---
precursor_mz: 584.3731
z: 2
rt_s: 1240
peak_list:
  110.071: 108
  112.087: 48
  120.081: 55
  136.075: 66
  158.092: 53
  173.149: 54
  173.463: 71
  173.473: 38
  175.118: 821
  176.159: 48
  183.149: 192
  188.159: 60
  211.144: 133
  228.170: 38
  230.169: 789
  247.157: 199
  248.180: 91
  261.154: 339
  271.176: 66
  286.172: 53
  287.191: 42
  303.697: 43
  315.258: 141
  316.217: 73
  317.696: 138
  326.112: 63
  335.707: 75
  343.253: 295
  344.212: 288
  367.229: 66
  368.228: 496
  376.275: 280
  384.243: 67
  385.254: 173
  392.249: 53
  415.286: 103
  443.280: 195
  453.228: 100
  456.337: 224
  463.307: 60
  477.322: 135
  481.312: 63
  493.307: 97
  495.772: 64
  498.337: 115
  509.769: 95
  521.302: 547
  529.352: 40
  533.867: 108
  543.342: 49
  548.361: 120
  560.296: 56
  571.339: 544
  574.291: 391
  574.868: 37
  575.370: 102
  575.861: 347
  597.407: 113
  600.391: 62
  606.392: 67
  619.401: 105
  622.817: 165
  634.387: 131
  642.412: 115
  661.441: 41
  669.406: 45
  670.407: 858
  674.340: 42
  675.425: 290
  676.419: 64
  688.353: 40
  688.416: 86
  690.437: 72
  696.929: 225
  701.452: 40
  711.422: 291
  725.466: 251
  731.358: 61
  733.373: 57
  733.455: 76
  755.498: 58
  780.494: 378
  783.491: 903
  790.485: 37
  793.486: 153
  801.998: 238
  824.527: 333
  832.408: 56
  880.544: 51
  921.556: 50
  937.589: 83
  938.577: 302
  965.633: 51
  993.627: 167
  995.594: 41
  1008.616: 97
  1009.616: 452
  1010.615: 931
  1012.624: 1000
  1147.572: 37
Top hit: [TMT6plex]-NVQVLPLR (confidence 0.99)
Calculated mass: 1166.7338 Da
Intensity explained: 40%
Bond coverage: 7 of 7
Protein match: Small ribosomal subunit protein mS29 (CTHT_0057250, G0SCH5)
Protein positions: 426-433
Organism: Chaetomium thermophilum
Observed mass: 1166.732 Da
Order not shown by the fragments: none
Fragment matches:
175.118,y1
385.254,y3
498.337,y4
597.407,y5
725.466,y6
824.527,y7
344.212,b1
443.280,b2
571.339,b3
670.407,b4
783.491,b5
880.544,b6
993.627,b7
158.092,y1-NH3
271.176,y2-NH3
368.228,y3-NH3
481.312,y4-NH3
316.217,a1
415.286,a2
543.342,a3
642.412,a4
755.498,a5
965.633,a7
575.370,parent-H2O^2
575.861,parent-NH3^2
112.087,Imm-R-NH3
230.169,tag ion

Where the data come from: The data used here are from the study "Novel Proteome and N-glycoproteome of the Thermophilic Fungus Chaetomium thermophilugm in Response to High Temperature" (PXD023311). The sample material stems from Thermochaetoides thermophila. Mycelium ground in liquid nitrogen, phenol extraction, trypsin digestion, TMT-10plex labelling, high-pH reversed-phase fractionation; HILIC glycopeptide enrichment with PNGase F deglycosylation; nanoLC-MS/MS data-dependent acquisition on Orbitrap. Experimental condition: strain: CGMCC 3.17990; material: mycelium; medium: CCM medium; time: 3 days growth; temperature: 30, 50 and 55 °C mixed in one TMT set; fraction: 10. Digestion was done with trypsin. The instrument in this experiment was Q Exactive Plus; ions were fragmented by HCD.